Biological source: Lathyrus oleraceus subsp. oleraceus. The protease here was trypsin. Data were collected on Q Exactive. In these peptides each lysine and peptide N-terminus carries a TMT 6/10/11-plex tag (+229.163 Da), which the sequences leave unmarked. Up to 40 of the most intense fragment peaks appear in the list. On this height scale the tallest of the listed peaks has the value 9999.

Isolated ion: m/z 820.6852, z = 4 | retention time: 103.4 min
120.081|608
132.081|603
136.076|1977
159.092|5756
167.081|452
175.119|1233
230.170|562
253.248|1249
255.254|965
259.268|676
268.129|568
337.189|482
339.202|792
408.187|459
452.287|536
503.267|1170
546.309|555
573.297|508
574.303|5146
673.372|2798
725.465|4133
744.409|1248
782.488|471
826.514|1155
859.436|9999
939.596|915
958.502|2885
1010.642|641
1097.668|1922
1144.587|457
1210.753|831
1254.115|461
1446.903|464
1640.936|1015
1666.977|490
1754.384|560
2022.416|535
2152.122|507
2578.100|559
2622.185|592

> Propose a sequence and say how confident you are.
- DSAAVADVWPSTSAFDGYLSALTPLQLVR (prob. 0.99)

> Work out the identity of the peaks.
175.119 → y1
725.465 → y6
826.514 → y7
939.596 → y8
1010.642 → y9
1097.668 → y10
1210.753 → y11
503.267 → b3
574.303 → b4
673.372 → b5
744.409 → b6
859.436 → b7
958.502 → b8
1144.587 → b9
546.309 → a4
339.202 → int PLQ
452.287 → int PLQL
120.081 → immonium F
136.076 → immonium Y
159.092 → immonium W
230.170 → intact tag